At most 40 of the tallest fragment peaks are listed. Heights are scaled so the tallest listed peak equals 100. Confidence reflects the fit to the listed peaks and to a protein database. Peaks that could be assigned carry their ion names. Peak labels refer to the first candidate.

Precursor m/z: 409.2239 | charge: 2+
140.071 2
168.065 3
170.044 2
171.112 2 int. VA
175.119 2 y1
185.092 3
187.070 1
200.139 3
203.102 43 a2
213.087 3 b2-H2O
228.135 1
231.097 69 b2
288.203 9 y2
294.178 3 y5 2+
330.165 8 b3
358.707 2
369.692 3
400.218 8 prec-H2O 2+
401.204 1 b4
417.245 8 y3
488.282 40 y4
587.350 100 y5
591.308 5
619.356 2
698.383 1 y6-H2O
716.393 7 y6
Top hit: TEVAELR (confidence 99%)
Modified residues: none; Calculated monoisotopic mass: 816.4341 Da; Precursor mass error: -1.1 ppm; Share of listed intensity explained: 92%; Bonds covered: 6 of 6; Order taken from the database: none

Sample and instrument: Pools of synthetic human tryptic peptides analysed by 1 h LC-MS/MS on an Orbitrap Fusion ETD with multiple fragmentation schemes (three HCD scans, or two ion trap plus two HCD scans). Experimental condition: run type: standard. Fragmentation = HCD. Source: synthetic peptides.